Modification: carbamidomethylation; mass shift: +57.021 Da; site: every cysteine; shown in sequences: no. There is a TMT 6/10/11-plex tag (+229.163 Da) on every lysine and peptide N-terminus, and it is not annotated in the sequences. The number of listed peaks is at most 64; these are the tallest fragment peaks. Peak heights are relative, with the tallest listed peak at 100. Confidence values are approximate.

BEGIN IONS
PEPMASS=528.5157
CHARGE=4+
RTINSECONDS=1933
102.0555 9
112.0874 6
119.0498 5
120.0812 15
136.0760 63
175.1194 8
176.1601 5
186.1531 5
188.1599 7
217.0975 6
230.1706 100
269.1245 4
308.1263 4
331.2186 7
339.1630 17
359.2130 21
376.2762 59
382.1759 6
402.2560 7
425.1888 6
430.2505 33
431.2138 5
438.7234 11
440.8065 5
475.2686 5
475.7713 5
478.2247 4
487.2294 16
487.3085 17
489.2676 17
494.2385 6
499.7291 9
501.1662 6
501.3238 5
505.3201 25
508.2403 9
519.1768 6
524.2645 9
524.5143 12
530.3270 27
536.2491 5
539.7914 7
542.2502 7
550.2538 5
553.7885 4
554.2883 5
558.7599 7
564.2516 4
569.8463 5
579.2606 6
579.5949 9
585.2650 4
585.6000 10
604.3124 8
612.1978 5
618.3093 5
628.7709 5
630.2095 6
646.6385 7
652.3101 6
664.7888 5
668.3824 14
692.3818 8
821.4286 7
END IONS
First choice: no peptide assigned
Measured neutral mass: 2110.034 Da

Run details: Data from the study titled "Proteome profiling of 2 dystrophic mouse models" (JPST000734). Sample: Mus musculus. For digestion, trypsin was used. MS instrument: Q Exactive | fragmentation: HCD.